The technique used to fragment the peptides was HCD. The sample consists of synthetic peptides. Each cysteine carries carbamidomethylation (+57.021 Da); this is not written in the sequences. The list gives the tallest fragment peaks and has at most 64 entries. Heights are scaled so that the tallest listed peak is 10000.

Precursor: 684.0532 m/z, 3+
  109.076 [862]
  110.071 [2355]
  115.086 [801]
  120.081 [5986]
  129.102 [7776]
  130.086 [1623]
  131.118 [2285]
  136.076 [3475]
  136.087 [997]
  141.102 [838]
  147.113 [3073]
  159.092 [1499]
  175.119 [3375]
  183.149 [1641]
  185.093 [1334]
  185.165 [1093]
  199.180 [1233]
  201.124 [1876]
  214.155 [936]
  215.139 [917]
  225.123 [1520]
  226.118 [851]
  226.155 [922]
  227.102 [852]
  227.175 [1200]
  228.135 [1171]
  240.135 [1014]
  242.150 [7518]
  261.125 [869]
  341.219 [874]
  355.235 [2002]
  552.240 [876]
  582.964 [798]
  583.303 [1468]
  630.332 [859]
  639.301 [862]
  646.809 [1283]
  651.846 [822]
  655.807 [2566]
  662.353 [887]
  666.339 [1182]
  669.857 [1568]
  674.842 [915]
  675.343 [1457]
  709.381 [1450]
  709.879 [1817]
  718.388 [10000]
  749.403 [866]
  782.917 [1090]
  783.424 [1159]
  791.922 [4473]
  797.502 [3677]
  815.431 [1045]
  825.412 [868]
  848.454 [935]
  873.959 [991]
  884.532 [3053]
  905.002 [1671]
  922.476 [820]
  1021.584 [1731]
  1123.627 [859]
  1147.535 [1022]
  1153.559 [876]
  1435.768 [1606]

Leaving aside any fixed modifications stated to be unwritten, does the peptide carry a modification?
No, none.

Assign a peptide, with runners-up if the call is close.
- LQLLFPSETHSPLAKVNR (very high)

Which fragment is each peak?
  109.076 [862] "unknown"
  110.071 [2355] "imm H"
  115.086 [801] "unknown"
  120.081 [5986] "imm F"
  129.102 [7776] "unknown"
  130.086 [1623] "unknown"
  131.118 [2285] "unknown"
  136.076 [3475] "unknown"
  136.087 [997] "unknown"
  141.102 [838] "unknown"
  147.113 [3073] "unknown"
  159.092 [1499] "unknown"
  175.119 [3375] "y1"
  183.149 [1641] "unknown"
  185.093 [1334] "internal PS"
  185.165 [1093] "unknown"
  199.180 [1233] "internal LL-CO"
  201.124 [1876] "unknown"
  214.155 [936] "a2"
  215.139 [917] "unknown"
  225.123 [1520] "b2-NH3"
  226.118 [851] "unknown"
  226.155 [922] "unknown"
  227.102 [852] "unknown"
  227.175 [1200] "internal LL"
  228.135 [1171] "unknown"
  240.135 [1014] "unknown"
  242.150 [7518] "b2"
  261.125 [869] "unknown"
  341.219 [874] "unknown"
  355.235 [2002] "b3"
  552.240 [876] "internal PSETH"
  582.964 [798] "unknown"
  583.303 [1468] "unknown"
  630.332 [859] "unknown"
  639.301 [862] "unknown"
  646.809 [1283] "unknown"
  651.846 [822] "unknown"
  655.807 [2566] "unknown"
  662.353 [887] "unknown"
  666.339 [1182] "unknown"
  669.857 [1568] "y12^2"
  674.842 [915] "unknown"
  675.343 [1457] "unknown"
  709.381 [1450] "y13-H2O^2"
  709.879 [1817] "y13-NH3^2"
  718.388 [10000] "y13^2"
  749.403 [866] "unknown"
  782.917 [1090] "y14-H2O^2"
  783.424 [1159] "y14-H2O^2+i"
  791.922 [4473] "y14^2"
  797.502 [3677] "y7"
  815.431 [1045] "unknown"
  825.412 [868] "unknown"
  848.454 [935] "y15^2"
  873.959 [991] "unknown"
  884.532 [3053] "y8"
  905.002 [1671] "y16^2"
  922.476 [820] "unknown"
  1021.584 [1731] "y9"
  1123.627 [859] "unknown"
  1147.535 [1022] "unknown"
  1153.559 [876] "unknown"
  1435.768 [1606] "y13"

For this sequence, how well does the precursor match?
Calculation gives m/z 684.0530, hence an error of +0.3 ppm.